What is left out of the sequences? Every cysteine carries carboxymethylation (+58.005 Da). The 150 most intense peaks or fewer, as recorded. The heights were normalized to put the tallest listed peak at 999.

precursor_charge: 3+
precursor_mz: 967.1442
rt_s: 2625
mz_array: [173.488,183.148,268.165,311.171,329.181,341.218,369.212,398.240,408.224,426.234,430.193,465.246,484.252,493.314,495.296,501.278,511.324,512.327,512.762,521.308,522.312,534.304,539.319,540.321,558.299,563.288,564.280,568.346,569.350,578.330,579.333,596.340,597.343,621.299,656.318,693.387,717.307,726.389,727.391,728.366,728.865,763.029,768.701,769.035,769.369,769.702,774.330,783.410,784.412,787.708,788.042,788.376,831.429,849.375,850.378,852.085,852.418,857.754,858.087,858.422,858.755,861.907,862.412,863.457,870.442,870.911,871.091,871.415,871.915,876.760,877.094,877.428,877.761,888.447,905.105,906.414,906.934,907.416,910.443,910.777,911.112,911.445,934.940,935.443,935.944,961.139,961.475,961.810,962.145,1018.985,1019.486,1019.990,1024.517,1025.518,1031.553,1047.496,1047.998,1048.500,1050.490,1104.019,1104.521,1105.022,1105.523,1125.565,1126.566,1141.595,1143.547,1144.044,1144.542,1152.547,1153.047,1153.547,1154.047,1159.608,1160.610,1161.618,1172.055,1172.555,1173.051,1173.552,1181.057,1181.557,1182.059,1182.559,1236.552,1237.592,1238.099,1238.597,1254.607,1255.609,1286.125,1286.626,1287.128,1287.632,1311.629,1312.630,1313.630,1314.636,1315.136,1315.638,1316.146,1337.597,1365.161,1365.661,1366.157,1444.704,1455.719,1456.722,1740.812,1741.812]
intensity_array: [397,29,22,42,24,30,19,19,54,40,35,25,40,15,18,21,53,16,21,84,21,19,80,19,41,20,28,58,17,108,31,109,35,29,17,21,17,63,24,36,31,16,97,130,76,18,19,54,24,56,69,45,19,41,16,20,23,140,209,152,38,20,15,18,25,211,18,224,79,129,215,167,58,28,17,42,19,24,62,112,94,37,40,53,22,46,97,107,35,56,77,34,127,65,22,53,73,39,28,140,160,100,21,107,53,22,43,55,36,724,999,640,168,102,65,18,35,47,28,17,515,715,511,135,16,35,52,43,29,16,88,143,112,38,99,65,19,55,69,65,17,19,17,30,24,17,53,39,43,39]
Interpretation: unassigned

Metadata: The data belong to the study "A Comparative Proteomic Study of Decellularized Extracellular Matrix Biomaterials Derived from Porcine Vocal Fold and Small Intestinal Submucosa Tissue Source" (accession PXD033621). Source species: Sus scrofa. Sample conditions: material: vocal fold; treatment: native (not decellularized). For digestion, trypsin was used. The instrument in this experiment was Orbitrap Fusion.